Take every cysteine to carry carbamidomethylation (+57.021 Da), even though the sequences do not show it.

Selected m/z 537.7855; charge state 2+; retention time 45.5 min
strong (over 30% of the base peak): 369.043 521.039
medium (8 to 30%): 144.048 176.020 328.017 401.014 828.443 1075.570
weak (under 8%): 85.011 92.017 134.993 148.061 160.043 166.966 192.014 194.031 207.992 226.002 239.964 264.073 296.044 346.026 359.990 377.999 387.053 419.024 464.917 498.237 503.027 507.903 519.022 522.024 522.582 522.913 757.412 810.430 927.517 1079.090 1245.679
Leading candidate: LDKIEASAVE
Posterior probability: 0.90
Modified residues: none; Theoretical neutral mass: 1073.5605 Da; Intensity explained: 6%; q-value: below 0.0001; Measured neutral mass: 1073.556 Da; Residues whose order the peaks leave open: L1-S7
Identified fragments: {"148.061": "y1", "757.412": "b7", "810.430": "b8-H2O", "828.443": "b8", "927.517": "b9"}

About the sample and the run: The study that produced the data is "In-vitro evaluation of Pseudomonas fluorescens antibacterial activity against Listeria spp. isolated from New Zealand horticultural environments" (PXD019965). Species sampled: Pseudomonas fluorescens. Experimental condition: material: cells; medium: BHI broth; time: 24 h growth; extract: whole-cell lysate, tryptic digest. Protease used: trypsin. The data come from TripleTOF 6600.